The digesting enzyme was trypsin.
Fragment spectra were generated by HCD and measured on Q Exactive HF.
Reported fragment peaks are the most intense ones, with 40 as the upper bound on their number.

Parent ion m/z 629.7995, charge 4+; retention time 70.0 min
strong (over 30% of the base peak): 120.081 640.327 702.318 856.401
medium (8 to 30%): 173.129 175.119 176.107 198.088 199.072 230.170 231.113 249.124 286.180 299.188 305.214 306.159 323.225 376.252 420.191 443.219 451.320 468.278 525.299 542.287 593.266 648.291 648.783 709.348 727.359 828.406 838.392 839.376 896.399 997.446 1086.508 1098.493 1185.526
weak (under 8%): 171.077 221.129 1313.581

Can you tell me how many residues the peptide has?
Its length is 19 residues.

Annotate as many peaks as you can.
- 175.119: y1
- 306.159: y2
- 443.219: y3
- 542.287: y4
- 702.318: y5
- 839.376: y6
- 420.191: y6(2+)
- 896.399: y7
- 997.446: y8
- 1098.493: y9
- 1185.526: y10
- 593.266: y10(2+)
- 1313.581: y11
- 468.278: b1
- 525.299: b2
- 640.327: b3
- 727.359: b4
- 856.401: b5
- 648.291: y11-H2O(2+)
- 648.783: y11-NH3(2+)
- 709.348: b4-H2O
- 838.392: b5-H2O
- 1086.508: b7-H2O
- 828.406: a5
- 221.129: internal FT-CO
- 231.113: internal FT-H2O
- 249.124: internal FT
- 120.081: imm(F)
- 305.214: whole tag

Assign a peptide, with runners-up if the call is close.
(+304.21)-YGDSEFTVQSTTGHC(+57.02)VHMR
Match probability: 99%

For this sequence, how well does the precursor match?
Using the theoretical m/z of 629.7959, one obtains an error of +5.7 ppm.